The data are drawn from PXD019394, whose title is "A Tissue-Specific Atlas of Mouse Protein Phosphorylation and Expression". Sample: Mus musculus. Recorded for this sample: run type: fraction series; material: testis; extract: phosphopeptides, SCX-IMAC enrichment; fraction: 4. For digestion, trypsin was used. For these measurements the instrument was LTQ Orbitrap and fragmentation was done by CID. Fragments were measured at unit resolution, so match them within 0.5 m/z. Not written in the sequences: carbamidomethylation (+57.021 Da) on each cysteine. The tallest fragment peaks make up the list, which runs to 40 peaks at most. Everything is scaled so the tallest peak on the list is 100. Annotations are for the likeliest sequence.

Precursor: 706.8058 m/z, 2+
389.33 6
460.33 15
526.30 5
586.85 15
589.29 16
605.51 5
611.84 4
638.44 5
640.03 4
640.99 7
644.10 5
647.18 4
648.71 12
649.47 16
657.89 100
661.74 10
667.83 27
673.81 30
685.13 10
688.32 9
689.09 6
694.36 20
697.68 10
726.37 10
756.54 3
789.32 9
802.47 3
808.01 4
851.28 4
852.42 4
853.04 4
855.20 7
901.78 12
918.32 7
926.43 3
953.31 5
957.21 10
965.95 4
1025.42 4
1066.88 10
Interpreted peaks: y4 at 389.33; y5 at 460.33; b6-H3PO4 at 526.30; y12-H3PO4²⁺ at 586.85; y6 at 589.29; precursor-H3PO4²⁺ at 657.89; precursor-H2O²⁺ at 697.68; b8-H3PO4 at 726.37; y8 at 789.32; b9-H3PO4 at 855.20; y9 at 918.32; b10-H3PO4 at 926.43; b9 at 953.31
Candidate peptides:
1. AAGS[Phospho]QESLEAGNAK | 85%
PTMs: phosphorylation on S4
Chemical formula: C53H90N17O26P
Error: -0.7 ppm
Intensity explained: 47%
Taxon: Mus musculus